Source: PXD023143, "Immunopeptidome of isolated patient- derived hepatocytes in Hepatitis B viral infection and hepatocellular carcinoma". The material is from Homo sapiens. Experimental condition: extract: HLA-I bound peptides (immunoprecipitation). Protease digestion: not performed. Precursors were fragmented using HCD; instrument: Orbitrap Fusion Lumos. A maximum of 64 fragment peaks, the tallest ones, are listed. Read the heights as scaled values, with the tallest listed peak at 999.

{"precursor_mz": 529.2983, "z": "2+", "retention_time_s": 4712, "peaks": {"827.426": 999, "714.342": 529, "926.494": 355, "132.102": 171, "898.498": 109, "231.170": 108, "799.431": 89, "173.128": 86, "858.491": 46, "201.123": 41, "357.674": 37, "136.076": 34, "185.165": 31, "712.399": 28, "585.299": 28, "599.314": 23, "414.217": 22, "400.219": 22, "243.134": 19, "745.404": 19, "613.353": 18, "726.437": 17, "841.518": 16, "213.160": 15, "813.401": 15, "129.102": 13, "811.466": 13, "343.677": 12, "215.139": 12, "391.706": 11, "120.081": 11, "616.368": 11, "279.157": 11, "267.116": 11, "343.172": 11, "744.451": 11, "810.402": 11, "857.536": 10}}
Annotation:
m/z 132.102: y1
m/z 231.170: y2
m/z 343.172: b3
m/z 585.299: b5
m/z 714.342: b6
m/z 357.674: b6^2+
m/z 827.426: b7
m/z 414.217: b7^2+
m/z 926.494: b8
m/z 213.160: y2-H2O
m/z 810.402: b7-NH3
m/z 799.431: a7
m/z 898.498: a8
m/z 215.139: int EL-CO
m/z 243.134: int EL
Putative peptide: DARELELVI, 99%
Modified residues: none | Formula: C46H80N12O16 | Theoretical neutral mass: 1056.5815 Da | Share of listed intensity explained: 83% | Cleavages seen: 5 of 8 | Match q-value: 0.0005